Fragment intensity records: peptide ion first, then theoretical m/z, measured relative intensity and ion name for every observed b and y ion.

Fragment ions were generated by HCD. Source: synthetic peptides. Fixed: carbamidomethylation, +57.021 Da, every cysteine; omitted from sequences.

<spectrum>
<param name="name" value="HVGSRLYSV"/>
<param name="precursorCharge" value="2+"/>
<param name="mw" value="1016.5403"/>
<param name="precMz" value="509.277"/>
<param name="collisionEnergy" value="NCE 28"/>
<m_z>118.086 205.118 237.135 269.148 294.156 325.690 368.182 407.222 440.748 450.738 537.289 637.367 650.373 724.399 781.420 813.437 880.489 900.469</m_z>
<RelativeIntensity>0.01 0.03 0.38 0.01 0.01 0.01 0.01 0.06 0.01 0.07 0.01 0.01 0.01 0.02 1.00 0.03 0.42 0.01</RelativeIntensity>
<ion>"y1" "y2" "b2" "b5(2+)" "b3" "b6(2+)" "y3" "b7(2+)" "y8(2+)" "b8(2+)" "b5" "y5" "b6" "y6" "y7" "b7" "y8" "b8"</ion>
</spectrum>

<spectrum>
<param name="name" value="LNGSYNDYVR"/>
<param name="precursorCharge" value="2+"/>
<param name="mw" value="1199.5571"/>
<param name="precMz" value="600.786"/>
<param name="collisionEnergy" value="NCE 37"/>
<m_z>175.119 228.134 274.187 285.156 437.251 535.251 552.278 649.294 666.321 829.384 916.416 973.437 1087.480</m_z>
<RelativeIntensity>0.49 0.20 0.11 0.09 0.61 0.05 0.24 0.13 0.56 0.59 0.31 1.00 0.40</RelativeIntensity>
<ion>"y1" "b2" "y2" "b3" "y3" "b5" "y4" "b6" "y5" "y6" "y7" "y8" "y9"</ion>
</spectrum>

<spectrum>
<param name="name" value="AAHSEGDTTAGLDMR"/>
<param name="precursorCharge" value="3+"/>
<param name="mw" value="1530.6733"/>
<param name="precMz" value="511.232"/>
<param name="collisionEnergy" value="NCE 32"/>
<m_z>143.081 175.119 267.639 280.140 306.159 331.668 334.635 367.172 385.159 421.186 435.683 496.215 534.270 553.237 556.254 591.292 662.329 668.263 763.377 769.311 870.359 941.396 998.417</m_z>
<RelativeIntensity>0.01 0.07 0.03 0.10 0.72 0.03 0.05 0.04 0.04 0.23 0.02 0.06 0.12 0.05 0.02 1.00 0.57 0.22 0.10 0.13 0.07 0.01 0.04</RelativeIntensity>
<ion>"b2" "y1" "y4(2+)" "b3" "y2" "y6(2+)" "b7(2+)" "b4" "b8(2+)" "y3" "b9(2+)" "b5" "y4" "b6" "b12(2+)" "y5" "y6" "b7" "y7" "b8" "b9" "b10" "b11"</ion>
</spectrum>

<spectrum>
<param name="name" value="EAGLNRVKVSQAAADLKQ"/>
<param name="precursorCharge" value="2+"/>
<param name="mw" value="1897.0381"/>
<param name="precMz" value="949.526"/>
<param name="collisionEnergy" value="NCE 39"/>
<m_z>147.076 201.087 258.108 275.171 371.193 388.255 484.288 503.282 527.804 574.320 591.833 627.352 641.337 645.357 698.389 740.405 755.902 868.500 967.568 1054.600 1182.659 1253.696 1324.733 1395.770 1413.817 1510.797 1623.881</m_z>
<RelativeIntensity>0.31 0.11 0.46 0.80 0.11 0.14 0.04 0.05 0.06 0.07 0.03 0.05 0.44 0.05 0.07 0.23 0.16 0.38 0.23 0.12 0.13 0.13 0.08 0.09 0.03 1.00 0.05</RelativeIntensity>
<ion>"y1" "b2" "b3" "y2" "b4" "y3" "b9(2+)" "y4" "b10(2+)" "y5" "b11(2+)" "b12(2+)" "b6" "y6" "b14(2+)" "b7" "b15(2+)" "b8" "b9" "b10" "b11" "b12" "b13" "b14" "y13" "b15" "b16"</ion>
</spectrum>

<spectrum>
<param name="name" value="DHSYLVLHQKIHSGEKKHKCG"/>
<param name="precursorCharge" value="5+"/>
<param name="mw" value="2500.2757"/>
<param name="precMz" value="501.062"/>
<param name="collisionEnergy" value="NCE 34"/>
<m_z>127.050 236.070 251.116 253.093 315.163 315.164 340.125 344.175 364.165 379.211 389.861 414.716 427.556 443.732 470.254 483.246 491.265 503.188 512.940 515.759 547.275 558.627 584.288 596.321 616.273 629.344 640.830 667.039 704.878 715.341 721.393 757.414 768.907 828.425 837.436 893.978 943.478 1030.510</m_z>
<RelativeIntensity>0.01 0.56 0.16 0.98 0.09 0.09 0.18 0.03 0.21 0.22 0.12 0.03 0.03 0.03 0.06 0.07 0.12 0.32 0.07 0.44 0.09 1.00 0.22 0.49 0.52 0.32 0.07 0.29 0.10 0.26 0.03 0.03 0.14 0.05 0.04 0.02 0.03 0.03</RelativeIntensity>
<ion>"b2(2+)" "y2" "y4(2+)" "b2" "y5(2+)" "y8(3+)" "b3" "y9(3+)" "y3" "y6(2+)" "y10(3+)" "b7(2+)" "y11(3+)" "y7(2+)" "y12(3+)" "b8(2+)" "b12(3+)" "b4" "y13(3+)" "y9(2+)" "b9(2+)" "y14(3+)" "y10(2+)" "y15(3+)" "b5" "y16(3+)" "y11(2+)" "y17(3+)" "y12(2+)" "b6" "y18(3+)" "y6" "y13(2+)" "b7" "y14(2+)" "y15(2+)" "y8" "y9"</ion>
</spectrum>

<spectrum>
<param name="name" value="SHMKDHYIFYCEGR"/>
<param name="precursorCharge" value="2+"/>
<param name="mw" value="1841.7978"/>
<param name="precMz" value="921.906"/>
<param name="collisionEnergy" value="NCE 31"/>
<m_z>175.119 225.098 232.140 356.139 361.183 484.234 521.214 599.261 622.779 680.293 684.277 736.320 744.340 809.861 831.345 878.390 899.383 944.429 1012.467 1107.493 1159.535 1244.552 1322.599 1359.579 1482.629 1487.674 1611.672 1618.714</m_z>
<RelativeIntensity>0.07 1.00 0.21 0.59 0.05 0.13 0.12 0.27 0.07 0.03 0.18 0.13 0.13 0.39 0.41 0.14 0.17 0.38 0.16 0.38 0.07 0.60 0.03 0.39 0.02 0.25 0.02 0.13</RelativeIntensity>
<ion>"y1" "b2" "y2" "b3" "y3" "b4" "y4" "b5" "y9(2+)" "y10(2+)" "y5" "b6" "y11(2+)" "y12(2+)" "y6" "y13(2+)" "b7" "y7" "b8" "y8" "b9" "y9" "b10" "y10" "b11" "y11" "b12" "y12"</ion>
</spectrum>

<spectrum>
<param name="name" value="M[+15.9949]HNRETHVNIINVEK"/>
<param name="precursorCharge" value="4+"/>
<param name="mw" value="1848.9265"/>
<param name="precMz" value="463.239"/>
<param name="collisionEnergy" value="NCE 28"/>
<m_z>147.113 276.155 285.102 301.679 308.136 341.159 358.221 375.224 379.174 416.868 461.701 484.604 489.267 492.577 511.235 522.618 568.257 602.351 624.799 681.341 715.435 738.362 785.336 787.896 829.478</m_z>
<RelativeIntensity>0.18 0.14 0.04 0.03 0.04 0.05 0.04 0.11 0.66 0.10 0.54 0.04 0.82 0.06 0.15 0.14 1.00 0.46 0.72 0.11 0.15 0.28 0.06 0.05 0.14</RelativeIntensity>
<ion>"y1" "y2" "b2" "y5(2+)" "b7(3+)" "b8(3+)" "y6(2+)" "y3" "b9(3+)" "b10(3+)" "b7(2+)" "y12(3+)" "y4" "b12(3+)" "b8(2+)" "y13(3+)" "b9(2+)" "y5" "b10(2+)" "b11(2+)" "y6" "b12(2+)" "b6" "b13(2+)" "y7"</ion>
</spectrum>

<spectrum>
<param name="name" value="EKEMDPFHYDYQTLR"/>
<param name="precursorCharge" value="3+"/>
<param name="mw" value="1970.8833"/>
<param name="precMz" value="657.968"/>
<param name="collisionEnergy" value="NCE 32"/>
<m_z>175.119 258.145 288.203 387.187 389.251 517.309 548.265 621.799 633.255 670.325 680.373 727.839 793.359 795.400 857.880 877.376 958.463 1095.522 1242.590 1339.643</m_z>
<RelativeIntensity>0.31 0.09 0.03 0.12 0.06 0.10 0.62 0.14 0.07 1.00 0.39 0.25 0.23 0.50 0.37 0.03 0.77 0.27 0.05 0.04</RelativeIntensity>
<ion>"y1" "b2" "y2" "b3" "y3" "y4" "y8(2+)" "y9(2+)" "b5" "y10(2+)" "y5" "y11(2+)" "y12(2+)" "y6" "y13(2+)" "b7" "y7" "y8" "y9" "y10"</ion>
</spectrum>

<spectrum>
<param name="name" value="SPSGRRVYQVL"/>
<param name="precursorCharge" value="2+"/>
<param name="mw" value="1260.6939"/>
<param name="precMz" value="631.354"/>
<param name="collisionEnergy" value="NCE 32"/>
<m_z>132.102 185.092 231.170 452.243 485.247 516.273 565.807 587.838</m_z>
<RelativeIntensity>0.38 0.47 0.67 0.54 0.28 1.00 0.85 0.28</RelativeIntensity>
<ion>"y1" "b2" "y2" "b8(2+)" "b5" "b9(2+)" "b10(2+)" "y10(2+)"</ion>
</spectrum>